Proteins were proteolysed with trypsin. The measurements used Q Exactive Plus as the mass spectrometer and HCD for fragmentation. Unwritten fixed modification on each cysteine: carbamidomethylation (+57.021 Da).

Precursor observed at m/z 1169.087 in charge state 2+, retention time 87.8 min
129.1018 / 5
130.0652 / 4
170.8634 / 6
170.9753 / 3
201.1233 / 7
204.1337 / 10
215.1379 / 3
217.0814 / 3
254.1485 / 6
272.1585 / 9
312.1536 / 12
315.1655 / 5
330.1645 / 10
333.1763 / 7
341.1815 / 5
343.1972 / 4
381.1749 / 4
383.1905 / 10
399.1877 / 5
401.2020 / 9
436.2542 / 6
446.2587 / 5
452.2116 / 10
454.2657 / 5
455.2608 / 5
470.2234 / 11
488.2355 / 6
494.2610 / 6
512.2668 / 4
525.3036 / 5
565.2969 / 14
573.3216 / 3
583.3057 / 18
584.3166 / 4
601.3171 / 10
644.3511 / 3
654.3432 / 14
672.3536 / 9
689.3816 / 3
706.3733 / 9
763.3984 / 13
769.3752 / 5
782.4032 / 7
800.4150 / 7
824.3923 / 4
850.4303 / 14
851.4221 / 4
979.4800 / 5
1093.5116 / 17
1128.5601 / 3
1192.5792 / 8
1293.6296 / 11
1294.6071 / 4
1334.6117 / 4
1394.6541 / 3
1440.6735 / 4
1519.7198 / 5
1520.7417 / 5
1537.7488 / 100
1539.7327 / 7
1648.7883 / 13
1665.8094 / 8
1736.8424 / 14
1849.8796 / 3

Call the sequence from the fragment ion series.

With m/z 1169.087 and charge 2+, the precursor has a neutral mass of 2336.159 Da.

y series | from C-terminus | start H2O + H+ (19.018):
y2 204.1337: +185.1159 = a gap consistent with G + K
y3 333.1763: +129.0426 = E
y4 446.2587: +113.0824 = L/I
y6 706.3733: +260.1146 = a gap consistent with L/I + M(+15.99), or P + Y
y7 763.3984: +57.0251 = G
y8 850.4303: +87.0319 = S
y9 979.4800: +129.0497 = E
y10 1093.5116: +114.0316 = N
y11 1192.5792: +99.0676 = V
y12 1293.6296: +101.0504 = T
y14 1537.7488: +244.1192 = a gap consistent with F + P, or L/I + M
y15 1665.8094: +128.0606 = Q
y16 1736.8424: +71.0330 = A
MH+ - last y ion: 600.32 = an unassigned stretch

Starting from a proton (1.007), the b series reads from the N-terminus:
b2 217.0814: +216.0741 = a gap consistent with D + T, or E + S
b3 330.1645: +113.0831 = L/I
b4 401.2020: +71.0375 = A
b5 488.2355: +87.0335 = S
b6 601.3171: +113.0816 = L/I
b7 672.3536: +71.0365 = A
b8 800.4150: +128.0614 = Q

Combined: [216.0741 Da]LASLAQ[244.1192 Da]TVNESG[260.1146 Da]LE[185.1159 Da]. These steps give only the mass of each gap. L = Leu or Ile.

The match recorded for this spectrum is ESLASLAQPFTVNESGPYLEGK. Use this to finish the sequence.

ES accounts for the 216.0741 gap (calc. 216.075).
PF accounts for the 244.1192 gap (calc. 244.121).
PY accounts for the 260.1146 gap (calc. 260.116).
GK accounts for the 185.1159 gap (calc. 185.116).
Whole peptide: calculated 2336.154 Da, measured 2336.159.

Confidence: confident, 99%
What each peak is: [(129.1018, "y_1-H2O"), (201.1233, "int(SL)"), (204.1337, "y_2"), (217.0814, "b_2"), (254.1485, "int(SLA-H2O)"), (272.1585, "int(SLA)"), (312.1536, "b_3-H2O"), (315.1655, "y_3-H2O"), (330.1645, "b_3"), (333.1763, "y_3"), (343.1972, "int(ASLA)"), (383.1905, "b_4-H2O"), (401.2020, "b_4"), (446.2587, "y_4"), (470.2234, "b_5-H2O"), (488.2355, "b_5"), (573.3216, "a_6"), (583.3057, "b_6-H2O"), (601.3171, "b_6"), (654.3432, "b_7-H2O"), (672.3536, "b_7"), (706.3733, "y_6"), (763.3984, "y_7"), (769.3752, "y_14 2+"), (782.4032, "b_8-H2O"), (800.4150, "b_8"), (850.4303, "y_8"), (979.4800, "y_9"), (1093.5116, "y_10"), (1128.5601, "b_11-NH3"), (1192.5792, "y_11"), (1293.6296, "y_12"), (1537.7488, "y_14"), (1648.7883, "y_15-NH3"), (1665.8094, "y_15"), (1736.8424, "y_16")]